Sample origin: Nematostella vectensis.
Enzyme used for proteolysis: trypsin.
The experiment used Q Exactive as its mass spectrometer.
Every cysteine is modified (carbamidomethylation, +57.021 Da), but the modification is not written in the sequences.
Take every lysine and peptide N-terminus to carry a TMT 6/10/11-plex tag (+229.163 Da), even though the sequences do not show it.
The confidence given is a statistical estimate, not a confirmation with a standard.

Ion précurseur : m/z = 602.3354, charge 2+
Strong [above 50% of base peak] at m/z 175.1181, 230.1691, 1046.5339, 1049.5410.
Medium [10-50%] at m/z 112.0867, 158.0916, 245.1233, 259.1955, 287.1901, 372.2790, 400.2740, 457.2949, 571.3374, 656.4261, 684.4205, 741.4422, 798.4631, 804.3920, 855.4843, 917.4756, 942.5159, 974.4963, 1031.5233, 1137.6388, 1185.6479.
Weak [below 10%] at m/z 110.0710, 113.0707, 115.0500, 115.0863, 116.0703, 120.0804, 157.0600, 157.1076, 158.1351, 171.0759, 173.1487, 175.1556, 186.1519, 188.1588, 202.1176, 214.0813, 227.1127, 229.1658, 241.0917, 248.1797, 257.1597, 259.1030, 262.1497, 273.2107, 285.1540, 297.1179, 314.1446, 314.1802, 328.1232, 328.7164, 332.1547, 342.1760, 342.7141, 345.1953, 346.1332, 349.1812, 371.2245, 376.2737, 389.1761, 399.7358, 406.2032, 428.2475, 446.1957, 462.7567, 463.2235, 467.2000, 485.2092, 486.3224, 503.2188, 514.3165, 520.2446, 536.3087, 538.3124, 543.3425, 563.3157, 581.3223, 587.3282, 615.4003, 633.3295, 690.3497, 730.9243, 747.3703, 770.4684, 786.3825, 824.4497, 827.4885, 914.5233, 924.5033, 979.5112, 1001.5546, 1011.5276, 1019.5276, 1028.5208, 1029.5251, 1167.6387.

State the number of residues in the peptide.
The peptide has 12 residues.

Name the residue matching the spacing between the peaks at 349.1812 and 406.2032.
The two peaks differ by 57.0220; this matches glycine (G), residue mass 57.0215.

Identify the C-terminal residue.
Arginine, i.e. R.

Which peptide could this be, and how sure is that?
- GIGGGIGGGSSR [high]

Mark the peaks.
112.09 → imm. R-NH3
115.05 → GG internal
157.11 → y1-H2O
158.09 → y1-NH3
175.12 → y1
230.17 → whole tag
245.12 → y2-NH3
259.10 → GGGS internal
259.20 → a1
262.15 → y2
285.15 → IGGG internal
287.19 → b1
332.15 → y3-NH3
349.18 → y3
372.28 → a2
389.18 → y4-NH3
400.27 → b2
406.20 → y4
446.20 → y5-NH3
457.29 → b3
463.22 → y5
486.32 → a4
503.22 → y6-NH3
514.32 → b4
520.24 → y6
543.34 → a5
571.34 → b5
633.33 → y7
656.43 → a6
684.42 → b6
690.35 → y8
741.44 → b7
747.37 → y9
770.47 → a8
786.38 → y10-H2O
798.46 → b8
804.39 → y10
827.49 → a9
855.48 → b9
914.52 → a10
917.48 → y11
924.50 → b10-H2O
942.52 → b10
1011.53 → b11-H2O